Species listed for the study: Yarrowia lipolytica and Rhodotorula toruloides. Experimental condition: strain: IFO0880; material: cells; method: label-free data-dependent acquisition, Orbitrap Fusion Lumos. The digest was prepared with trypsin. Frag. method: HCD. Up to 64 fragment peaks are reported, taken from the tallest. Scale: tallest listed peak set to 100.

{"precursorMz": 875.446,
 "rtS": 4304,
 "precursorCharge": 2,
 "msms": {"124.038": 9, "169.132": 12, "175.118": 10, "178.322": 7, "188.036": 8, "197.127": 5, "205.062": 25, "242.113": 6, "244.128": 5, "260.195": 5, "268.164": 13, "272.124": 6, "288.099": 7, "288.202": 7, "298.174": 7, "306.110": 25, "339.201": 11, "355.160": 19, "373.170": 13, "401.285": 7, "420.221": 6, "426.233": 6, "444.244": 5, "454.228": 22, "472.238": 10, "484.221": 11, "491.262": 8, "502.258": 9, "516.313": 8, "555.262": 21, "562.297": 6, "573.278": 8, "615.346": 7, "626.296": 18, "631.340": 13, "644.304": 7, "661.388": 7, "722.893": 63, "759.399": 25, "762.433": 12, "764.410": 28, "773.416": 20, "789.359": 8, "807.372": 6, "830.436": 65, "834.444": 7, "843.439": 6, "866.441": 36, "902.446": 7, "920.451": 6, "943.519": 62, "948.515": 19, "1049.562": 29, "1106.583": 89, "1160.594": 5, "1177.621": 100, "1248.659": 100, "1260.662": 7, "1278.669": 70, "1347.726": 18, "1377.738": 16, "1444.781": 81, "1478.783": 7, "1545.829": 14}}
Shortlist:
1. GM(+15.99)TPVAAYLAQDDIIR [confident]
PTMs: oxidation on M2 | Theoretical neutral mass: 1748.8767 Da | Order taken from the database: G1-M2
Explained peaks: 169.132 internal PV-28, 175.118 y_1, 197.127 internal PV, 205.062 b_2, 242.113 b_3-64, 268.164 internal PVA, 288.099 b_3-18, 288.202 y_2, 298.174 internal TPV, 306.110 b_3, 339.201 internal PVAA, 401.285 y_3, 484.221 b_5-18, 516.313 y_4, 555.262 b_6-18, 615.346 internal PVAAYL, 626.296 b_7-18, 631.340 y_5, 644.304 b_7, 722.893 y_13^2, 759.399 y_6, 764.410 y_14-18^2, 773.416 y_14^2, 789.359 b_8-18, 807.372 b_8, 830.436 y_7, 843.439 prec-64^2, 866.441 prec-18^2, 902.446 b_9-18, 920.451 b_9, 943.519 y_8, 1106.583 y_9, 1160.594 y_10-17, 1177.621 y_10, 1248.659 y_11, 1347.726 y_12, 1444.781 y_13, 1545.829 y_14